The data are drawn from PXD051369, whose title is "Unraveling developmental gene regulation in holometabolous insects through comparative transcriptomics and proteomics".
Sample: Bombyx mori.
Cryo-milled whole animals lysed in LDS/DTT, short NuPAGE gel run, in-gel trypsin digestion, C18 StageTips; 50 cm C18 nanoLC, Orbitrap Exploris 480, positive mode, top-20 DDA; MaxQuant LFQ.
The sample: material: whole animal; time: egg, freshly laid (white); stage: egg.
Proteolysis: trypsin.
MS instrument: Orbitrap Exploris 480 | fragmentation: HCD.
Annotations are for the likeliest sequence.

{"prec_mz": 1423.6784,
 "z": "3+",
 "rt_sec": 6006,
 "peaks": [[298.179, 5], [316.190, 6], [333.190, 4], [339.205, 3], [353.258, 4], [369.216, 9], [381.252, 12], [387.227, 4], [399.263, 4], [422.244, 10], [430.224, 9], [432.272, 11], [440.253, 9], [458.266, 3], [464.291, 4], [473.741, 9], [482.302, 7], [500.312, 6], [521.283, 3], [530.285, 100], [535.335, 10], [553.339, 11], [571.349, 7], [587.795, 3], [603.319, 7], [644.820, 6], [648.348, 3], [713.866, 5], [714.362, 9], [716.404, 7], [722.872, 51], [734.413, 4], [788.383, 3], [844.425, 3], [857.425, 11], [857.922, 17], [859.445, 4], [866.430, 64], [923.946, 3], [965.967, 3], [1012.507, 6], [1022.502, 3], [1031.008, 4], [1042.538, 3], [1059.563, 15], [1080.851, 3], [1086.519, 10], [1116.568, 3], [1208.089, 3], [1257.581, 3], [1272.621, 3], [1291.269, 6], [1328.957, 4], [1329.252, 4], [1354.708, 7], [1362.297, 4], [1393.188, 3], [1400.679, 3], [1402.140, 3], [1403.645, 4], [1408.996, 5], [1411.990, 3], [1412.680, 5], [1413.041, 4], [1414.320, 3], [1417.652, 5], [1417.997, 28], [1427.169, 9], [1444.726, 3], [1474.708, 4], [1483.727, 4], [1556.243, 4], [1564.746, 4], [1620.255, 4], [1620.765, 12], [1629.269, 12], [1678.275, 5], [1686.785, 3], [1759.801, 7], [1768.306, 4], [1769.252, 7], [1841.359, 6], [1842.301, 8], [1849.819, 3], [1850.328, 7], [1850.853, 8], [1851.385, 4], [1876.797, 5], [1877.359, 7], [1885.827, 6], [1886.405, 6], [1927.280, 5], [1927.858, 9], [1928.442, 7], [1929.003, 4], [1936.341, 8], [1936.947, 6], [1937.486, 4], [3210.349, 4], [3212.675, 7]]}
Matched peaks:
y9++: 530.29
y15++: 866.43
y12++: 722.87
prec-NH3+++: 1418.00
y15-NH3++: 857.92
y9: 1059.56
y28++: 1629.27
y28-NH3++: 1620.77
b4-H2O: 381.25
b6-H2O: 553.34
y15-H2O++: 857.43
y3: 432.27
y8++: 473.74
y12-NH3++: 714.36
y7++: 430.22
b5-H2O: 482.30
b7-H2O: 716.40
b6: 571.35
y30-NH3++: 1759.80
b5: 500.31
y11++: 644.82
b9: 1012.51
int. TIT: 316.19
int. LSP: 298.18
y12-H2O++: 713.87
y29-NH3++: 1678.28
y27-NH3++: 1556.24
b7: 734.41
y7: 859.45
y27++: 1564.75
y18++: 1031.01
y30++: 1768.31
y26-NH3++: 1474.71
y28-H2O++: 1620.26
int. TITA: 387.23
b4: 399.26
y9-H2O++: 521.28
y16++: 923.95
y22-NH3++: 1208.09
y29++: 1686.79
y5: 648.35
y18-NH3++: 1022.50
y10++: 587.80
y12: 1444.73
y9-NH3: 1042.54
Best match: ALTITAYYDEYYNQQNSGILTDATDRNDLSPNSETRR
Certainty: 0.99
Alternative assignments: none found
Modified residues: none | Formula: C181H278N52O68 | Monoisotopic mass: 4267.9894 Da | Matched intensity: 63% | Bonds covered: 18 of 36 | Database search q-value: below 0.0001 | Order taken from the database: A1-I4, Y11-I19, L20-T21, A23-D25, P31-N32, S33-E34, T35-R37